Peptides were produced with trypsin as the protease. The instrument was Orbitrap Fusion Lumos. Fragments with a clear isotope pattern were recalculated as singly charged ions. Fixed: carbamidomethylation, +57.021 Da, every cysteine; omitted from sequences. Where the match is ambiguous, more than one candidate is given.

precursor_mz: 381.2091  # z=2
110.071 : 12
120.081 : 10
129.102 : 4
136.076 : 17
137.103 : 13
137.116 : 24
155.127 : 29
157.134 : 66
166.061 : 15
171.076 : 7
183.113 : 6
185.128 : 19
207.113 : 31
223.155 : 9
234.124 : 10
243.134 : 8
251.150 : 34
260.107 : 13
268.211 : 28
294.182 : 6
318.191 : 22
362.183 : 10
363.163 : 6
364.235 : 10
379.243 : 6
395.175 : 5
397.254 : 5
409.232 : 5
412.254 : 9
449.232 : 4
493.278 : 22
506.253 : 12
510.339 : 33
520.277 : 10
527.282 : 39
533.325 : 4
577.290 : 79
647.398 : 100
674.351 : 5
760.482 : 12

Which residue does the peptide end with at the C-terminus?
Lysine, K.

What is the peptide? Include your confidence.
AIAGMYK[+8.0142] [99%]

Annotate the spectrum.
577.290  y5
157.134  a2
155.127  y1
137.116  y1-H2O
318.191  y2
185.128  b2
136.076  Y immonium
260.107  internal-AGM
506.253  y4
449.232  y3

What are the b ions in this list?
b2.

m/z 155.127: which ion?
m/z 155.127 is y1: the last residue (K), charge 1+.

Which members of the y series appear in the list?
y1, y2, y3, y4 and y5.